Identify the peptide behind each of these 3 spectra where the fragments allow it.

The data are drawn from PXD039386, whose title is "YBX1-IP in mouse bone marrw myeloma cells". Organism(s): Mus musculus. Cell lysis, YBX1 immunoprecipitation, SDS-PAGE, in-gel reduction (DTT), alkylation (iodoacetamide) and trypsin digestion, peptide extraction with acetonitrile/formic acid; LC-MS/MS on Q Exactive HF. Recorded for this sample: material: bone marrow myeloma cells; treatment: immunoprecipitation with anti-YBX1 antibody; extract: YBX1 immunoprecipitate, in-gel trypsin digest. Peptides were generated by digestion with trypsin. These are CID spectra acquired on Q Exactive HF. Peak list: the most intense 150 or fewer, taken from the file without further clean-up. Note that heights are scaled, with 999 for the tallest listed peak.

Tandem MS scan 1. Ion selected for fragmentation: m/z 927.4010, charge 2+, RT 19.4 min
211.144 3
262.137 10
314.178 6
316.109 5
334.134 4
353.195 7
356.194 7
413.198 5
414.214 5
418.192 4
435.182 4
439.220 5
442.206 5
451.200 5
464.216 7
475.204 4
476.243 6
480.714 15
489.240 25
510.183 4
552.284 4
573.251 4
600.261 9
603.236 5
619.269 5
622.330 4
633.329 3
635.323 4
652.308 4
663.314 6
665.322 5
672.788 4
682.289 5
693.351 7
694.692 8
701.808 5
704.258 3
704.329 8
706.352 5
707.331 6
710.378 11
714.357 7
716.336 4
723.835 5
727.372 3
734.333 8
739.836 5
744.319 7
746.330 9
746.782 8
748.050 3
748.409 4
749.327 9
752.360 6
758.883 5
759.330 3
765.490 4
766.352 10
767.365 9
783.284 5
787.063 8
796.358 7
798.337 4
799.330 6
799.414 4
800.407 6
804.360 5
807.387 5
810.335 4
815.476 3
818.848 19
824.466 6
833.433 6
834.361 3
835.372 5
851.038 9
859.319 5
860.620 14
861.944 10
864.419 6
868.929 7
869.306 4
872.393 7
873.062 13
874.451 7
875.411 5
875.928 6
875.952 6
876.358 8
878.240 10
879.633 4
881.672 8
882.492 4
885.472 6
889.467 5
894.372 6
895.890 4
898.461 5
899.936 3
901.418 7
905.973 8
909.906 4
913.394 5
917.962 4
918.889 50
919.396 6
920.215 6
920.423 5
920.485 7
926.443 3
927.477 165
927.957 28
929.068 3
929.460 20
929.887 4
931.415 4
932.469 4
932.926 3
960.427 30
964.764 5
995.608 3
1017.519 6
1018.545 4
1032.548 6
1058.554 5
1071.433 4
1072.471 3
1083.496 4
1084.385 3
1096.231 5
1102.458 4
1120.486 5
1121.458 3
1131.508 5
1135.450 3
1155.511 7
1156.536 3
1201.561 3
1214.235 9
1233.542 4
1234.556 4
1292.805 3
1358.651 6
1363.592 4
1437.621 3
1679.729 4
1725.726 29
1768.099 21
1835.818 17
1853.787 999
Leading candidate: GASFEELC(cam)H(cam)NYAQDR
Confidence: 0.40
Annotated peaks:
ion	m/z
y7²⁺	480.714
y4	489.240
b6-H2O	603.236
y5	652.308
y10-H2O²⁺	672.788
b7-H2O	716.336
b7	734.333
y6-NH3	749.327
y6	766.352
b8-H2O	876.358
b8	894.372
precursor-NH3²⁺	918.889
precursor-NH3²⁺+i	919.396
y7	960.427
y8-H2O	1102.458
y9	1233.542
y13	1725.726
precursor	1853.787

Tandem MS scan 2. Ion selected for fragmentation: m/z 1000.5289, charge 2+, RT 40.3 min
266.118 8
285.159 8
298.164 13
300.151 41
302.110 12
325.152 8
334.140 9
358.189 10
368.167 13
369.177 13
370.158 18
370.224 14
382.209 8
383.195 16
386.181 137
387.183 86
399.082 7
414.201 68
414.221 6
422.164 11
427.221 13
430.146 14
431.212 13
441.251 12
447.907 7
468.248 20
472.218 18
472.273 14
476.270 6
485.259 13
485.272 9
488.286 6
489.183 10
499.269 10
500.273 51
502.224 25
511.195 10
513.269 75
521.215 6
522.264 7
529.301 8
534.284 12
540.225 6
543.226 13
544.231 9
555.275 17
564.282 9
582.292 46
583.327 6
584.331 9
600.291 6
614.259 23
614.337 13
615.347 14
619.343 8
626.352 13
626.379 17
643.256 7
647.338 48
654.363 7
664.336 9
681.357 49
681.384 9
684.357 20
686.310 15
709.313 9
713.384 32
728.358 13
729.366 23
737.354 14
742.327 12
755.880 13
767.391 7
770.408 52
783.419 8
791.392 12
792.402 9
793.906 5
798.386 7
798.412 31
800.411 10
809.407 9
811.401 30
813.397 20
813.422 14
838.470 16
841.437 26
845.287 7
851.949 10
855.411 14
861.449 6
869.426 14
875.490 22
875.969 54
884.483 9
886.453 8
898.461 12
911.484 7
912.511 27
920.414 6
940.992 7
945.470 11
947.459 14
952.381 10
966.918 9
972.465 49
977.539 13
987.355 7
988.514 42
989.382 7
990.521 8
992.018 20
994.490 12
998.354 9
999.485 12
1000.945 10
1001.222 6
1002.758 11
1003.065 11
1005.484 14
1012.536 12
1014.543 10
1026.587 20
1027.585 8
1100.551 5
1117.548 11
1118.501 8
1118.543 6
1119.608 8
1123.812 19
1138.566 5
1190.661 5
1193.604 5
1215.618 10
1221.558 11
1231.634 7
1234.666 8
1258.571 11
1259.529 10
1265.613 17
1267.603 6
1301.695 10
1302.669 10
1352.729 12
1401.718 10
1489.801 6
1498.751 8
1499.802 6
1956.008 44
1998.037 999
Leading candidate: (cam)-LENVSVALEFLDHESIK
Confidence: 0.70
Annotated peaks:
ion	m/z
b3	414.201
y4	476.270
a4	485.272
b4	513.269
b5-H2O	582.292
b6-H2O	681.357
y6	728.358
b7	770.408
y7	841.437
y8	988.514
precursor-NH3²⁺	992.018
b9	1012.536
y9	1117.548
y9+i	1118.543

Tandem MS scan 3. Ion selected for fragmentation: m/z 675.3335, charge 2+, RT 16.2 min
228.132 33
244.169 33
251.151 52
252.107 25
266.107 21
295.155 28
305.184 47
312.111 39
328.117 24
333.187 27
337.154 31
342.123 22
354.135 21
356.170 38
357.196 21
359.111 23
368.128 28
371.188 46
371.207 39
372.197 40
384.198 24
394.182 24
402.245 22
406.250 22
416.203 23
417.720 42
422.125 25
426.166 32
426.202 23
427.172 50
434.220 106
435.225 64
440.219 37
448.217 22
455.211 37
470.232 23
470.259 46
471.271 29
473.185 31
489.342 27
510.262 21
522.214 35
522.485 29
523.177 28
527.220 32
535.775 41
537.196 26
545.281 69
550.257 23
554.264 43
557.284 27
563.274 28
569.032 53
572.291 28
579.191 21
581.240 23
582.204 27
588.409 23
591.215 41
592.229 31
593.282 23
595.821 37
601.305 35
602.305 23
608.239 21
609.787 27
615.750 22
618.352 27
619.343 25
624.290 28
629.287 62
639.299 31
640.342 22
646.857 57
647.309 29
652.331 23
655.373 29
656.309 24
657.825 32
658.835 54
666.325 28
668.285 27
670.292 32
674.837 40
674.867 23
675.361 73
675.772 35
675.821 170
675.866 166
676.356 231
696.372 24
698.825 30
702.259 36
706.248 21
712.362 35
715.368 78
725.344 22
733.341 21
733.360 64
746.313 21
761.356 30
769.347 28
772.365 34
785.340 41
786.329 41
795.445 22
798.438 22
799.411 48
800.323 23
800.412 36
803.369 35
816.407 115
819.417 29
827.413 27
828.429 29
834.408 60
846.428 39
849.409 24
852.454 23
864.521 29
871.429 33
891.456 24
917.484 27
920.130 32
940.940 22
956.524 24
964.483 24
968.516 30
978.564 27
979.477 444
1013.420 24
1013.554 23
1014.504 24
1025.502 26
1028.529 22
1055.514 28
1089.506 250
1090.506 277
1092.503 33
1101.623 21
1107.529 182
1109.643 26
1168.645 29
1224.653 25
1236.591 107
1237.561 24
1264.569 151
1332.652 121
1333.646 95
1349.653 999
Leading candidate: LEQYTN(-nh3)AIEGTK
Confidence: 0.75
Annotated peaks:
ion	m/z
y3	305.184
b3	371.188
y4	434.220
y4+i	435.225
y10²⁺	554.264
y11-H2O²⁺	609.787
y6	618.352
precursor-H2O²⁺	666.325
y7	715.368
b7-H2O	785.340
b7-NH3	786.329
b7	803.369
y8	816.407
y9	979.477
y10-H2O	1089.506
y10-NH3	1090.506
y10	1107.529
y11	1236.591